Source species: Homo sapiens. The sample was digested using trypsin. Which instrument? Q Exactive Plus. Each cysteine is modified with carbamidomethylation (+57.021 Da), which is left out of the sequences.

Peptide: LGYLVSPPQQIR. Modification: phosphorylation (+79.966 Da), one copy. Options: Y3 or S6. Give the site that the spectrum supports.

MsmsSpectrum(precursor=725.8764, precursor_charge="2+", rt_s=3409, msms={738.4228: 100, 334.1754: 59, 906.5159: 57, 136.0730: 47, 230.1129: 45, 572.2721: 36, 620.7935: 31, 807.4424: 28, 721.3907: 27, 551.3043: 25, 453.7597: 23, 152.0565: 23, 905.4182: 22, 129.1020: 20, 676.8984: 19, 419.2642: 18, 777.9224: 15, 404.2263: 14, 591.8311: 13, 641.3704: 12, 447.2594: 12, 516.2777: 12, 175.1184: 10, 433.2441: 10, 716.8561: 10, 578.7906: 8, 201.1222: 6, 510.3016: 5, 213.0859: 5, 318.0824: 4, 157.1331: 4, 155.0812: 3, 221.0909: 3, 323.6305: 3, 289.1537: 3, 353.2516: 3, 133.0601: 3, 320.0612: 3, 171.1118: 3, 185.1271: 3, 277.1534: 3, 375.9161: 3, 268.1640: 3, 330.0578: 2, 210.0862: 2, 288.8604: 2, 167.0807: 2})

Fits S6, not Y3: b3 at 334.1754, b4 at 447.2594 and y7 at 905.4182. The modified residue is S6: LGYLVS(ph)PPQQIR.

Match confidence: secure
What each peak is:
| m/z | ion |
|---|---|
| 738.4228 | y6 |
| 334.1754 | b3 |
| 906.5159 | y8-H3PO4 |
| 136.0730 | imm. Y |
| 807.4424 | y7-H3PO4 |
| 721.3907 | y6-NH3 |
| 453.7597 | y8-H3PO4^2+ |
| 905.4182 | y7 |
| 419.2642 | a4 |
| 404.2263 | y7-H3PO4^2+ |
| 591.8311 | y10-H3PO4^2+ |
| 641.3704 | y5 |
| 447.2594 | b4 |
| 175.1184 | y1 |
| 433.2441 | int GYLV |
| 510.3016 | y9-H3PO4^2+ |
| 221.0909 | int GY |
| 171.1118 | b2 |
| 277.1534 | int YL |